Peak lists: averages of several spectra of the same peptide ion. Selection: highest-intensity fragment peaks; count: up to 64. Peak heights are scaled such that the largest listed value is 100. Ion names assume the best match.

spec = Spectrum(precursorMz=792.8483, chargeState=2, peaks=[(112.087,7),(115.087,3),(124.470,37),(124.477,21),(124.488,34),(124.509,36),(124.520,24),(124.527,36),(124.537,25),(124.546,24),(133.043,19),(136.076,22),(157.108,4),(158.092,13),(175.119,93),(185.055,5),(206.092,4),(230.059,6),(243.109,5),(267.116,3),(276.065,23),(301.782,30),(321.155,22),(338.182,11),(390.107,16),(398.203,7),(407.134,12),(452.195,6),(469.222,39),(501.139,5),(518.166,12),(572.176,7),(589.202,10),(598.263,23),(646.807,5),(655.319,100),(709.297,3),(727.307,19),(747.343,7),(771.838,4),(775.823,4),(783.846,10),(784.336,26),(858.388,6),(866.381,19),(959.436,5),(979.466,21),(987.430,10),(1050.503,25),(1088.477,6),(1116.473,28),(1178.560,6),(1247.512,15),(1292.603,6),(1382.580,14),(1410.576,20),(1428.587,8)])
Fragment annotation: y1 175.119 | y2 338.182 | y3 469.222 | y4 598.263 | y5 727.307 | y10(2+) 655.319 | b2 276.065 | b3 390.107 | b4 518.166 | b5 589.202 | b7 858.388 | b8 987.430 | b9 1116.473 | b10 1247.512 | b11 1410.576 | y1-H2O 157.108 | y1-NH3 158.092 | y2-NH3 321.155 | y3-NH3 452.195 | y5-H2O 709.297 | y6-NH3 866.381 | y7-NH3 979.466 | y8-NH3 1050.503 | y9-NH3 1178.560 | y10-NH3 1292.603 | y10-NH3(2+) 646.807 | b4-NH3 501.139 | b5-NH3 572.176 | a1 133.043 | a8 959.436 | a9 1088.477 | a11 1382.580 | prec-H2O(2+) 783.846 | prec-NH3(2+) 784.336 | NQ internal 243.109 | imm(R-NH3) 112.087 | imm(Y) 136.076
Sequences that fit:
1. C(cam)DNQALREEMYR	secure, 99%
PTMs: carbamidomethylation on C1 | Chemical formula: C63H101N21O23S2 | Backbone bonds with an ion: 9 of 11 | From protein: Oligopeptidase A (prlC, P27298) | Organism: Escherichia coli | Residues the ladder does not order: C1-D2, L6-R7

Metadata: organism=Escherichia coli. Ion dissociation was performed by HCD.